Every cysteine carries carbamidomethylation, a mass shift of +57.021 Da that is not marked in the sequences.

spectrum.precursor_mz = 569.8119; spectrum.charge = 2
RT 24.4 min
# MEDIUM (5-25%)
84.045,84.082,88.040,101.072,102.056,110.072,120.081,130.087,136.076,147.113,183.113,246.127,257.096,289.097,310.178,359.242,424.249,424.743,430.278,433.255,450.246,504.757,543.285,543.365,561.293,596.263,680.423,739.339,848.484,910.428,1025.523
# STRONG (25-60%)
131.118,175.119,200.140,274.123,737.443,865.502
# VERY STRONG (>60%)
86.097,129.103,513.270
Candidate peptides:
1. ICQGHLAAIR - 0.99
Elemental formula: C48H83N17O13S; Monoisotopic mass: 1137.6077 Da; Error: +1.4 ppm; Intensity explained: 56%; Cleavages seen: 8 of 9; Source protein: DZF domain-containing protein (100123746, A0A7M7G9T6); Location: 201-210; Observed mass: 1137.609 Da; Stretches of unproven order: A8-I9
Fragment annotation: imm. Q-17 84.045, imm. L/I 86.097, imm. Q 101.072, imm. H 110.072, y1 175.119, a2 246.127, b2 274.123, internal-CQ 289.097, y3 359.242, y8-17(2+) 424.743, y4 430.278, y8(2+) 433.255, y9-17(2+) 504.757, y9(2+) 513.270, y5 543.365, b5 596.263, y6 680.423, y7 737.443, y8 865.502

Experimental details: The sample was sourced from Nasonia vitripennis. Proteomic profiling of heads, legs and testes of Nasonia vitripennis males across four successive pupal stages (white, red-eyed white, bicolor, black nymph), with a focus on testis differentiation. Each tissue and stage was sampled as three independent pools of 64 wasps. The proteins had been digested by trypsin. Data acquired on Q Exactive HF.